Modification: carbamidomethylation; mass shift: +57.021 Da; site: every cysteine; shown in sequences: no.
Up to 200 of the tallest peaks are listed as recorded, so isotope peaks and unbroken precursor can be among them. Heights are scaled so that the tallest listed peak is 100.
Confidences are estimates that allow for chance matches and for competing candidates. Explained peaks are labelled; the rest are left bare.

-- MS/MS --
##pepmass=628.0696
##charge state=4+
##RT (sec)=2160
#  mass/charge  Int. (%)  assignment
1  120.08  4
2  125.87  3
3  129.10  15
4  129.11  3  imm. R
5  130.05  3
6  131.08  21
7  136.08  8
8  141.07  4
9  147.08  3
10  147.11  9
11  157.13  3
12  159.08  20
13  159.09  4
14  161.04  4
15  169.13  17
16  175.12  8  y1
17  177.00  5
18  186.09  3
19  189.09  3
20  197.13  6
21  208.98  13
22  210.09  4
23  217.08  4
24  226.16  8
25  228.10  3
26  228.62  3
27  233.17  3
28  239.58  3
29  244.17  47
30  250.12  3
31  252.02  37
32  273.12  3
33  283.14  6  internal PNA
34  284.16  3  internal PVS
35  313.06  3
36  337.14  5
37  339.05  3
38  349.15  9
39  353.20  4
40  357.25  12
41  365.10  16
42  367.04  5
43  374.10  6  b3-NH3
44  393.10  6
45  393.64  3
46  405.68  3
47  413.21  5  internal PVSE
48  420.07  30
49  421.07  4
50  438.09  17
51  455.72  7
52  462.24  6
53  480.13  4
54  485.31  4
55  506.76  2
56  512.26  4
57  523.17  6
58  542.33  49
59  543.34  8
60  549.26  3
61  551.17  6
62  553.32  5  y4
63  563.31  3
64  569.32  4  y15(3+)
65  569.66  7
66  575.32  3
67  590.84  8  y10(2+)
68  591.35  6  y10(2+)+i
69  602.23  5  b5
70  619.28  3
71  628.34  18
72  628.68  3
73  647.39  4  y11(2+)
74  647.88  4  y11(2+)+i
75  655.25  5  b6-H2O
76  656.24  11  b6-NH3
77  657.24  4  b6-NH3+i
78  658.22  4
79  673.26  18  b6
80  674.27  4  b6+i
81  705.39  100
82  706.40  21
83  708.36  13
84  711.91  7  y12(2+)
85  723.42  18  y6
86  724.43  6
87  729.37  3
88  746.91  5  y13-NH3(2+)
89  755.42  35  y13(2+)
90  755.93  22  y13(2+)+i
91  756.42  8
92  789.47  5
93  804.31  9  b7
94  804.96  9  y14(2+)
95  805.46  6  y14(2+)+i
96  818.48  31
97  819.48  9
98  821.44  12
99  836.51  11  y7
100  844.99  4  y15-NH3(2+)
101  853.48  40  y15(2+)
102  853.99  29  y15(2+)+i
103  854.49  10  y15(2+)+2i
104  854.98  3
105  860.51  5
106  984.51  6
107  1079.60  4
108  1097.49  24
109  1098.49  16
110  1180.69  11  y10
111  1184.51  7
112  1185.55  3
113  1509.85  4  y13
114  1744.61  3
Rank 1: QDM(+15.99)PNAMPVSELTDKLGLQHLR (prob. 0.99)
Mods: oxidation on M3; Chemical formula: C106H177N31O35S2; Mass error: +1.1 ppm; From protein: ADP-ribosylation factor 5 (ARF5, P84085); Protein's organism: Homo sapiens; Measured neutral mass: 2508.249 Da; Residues whose order the peaks leave open: Q1-N5, T13-K15, G17-L18, Q19-L21

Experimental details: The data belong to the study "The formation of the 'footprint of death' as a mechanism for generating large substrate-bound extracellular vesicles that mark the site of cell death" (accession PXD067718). Taxon: Homo sapiens. The sample: strain: A431; treatment: BH3-mimetic cocktail (ABT-737 plus S63845); dose: 2.5 µM ABT-737, 0.5 µM S63845. Peptides were generated by digestion with trypsin. Instrument = Orbitrap Eclipse; fragmentation = HCD.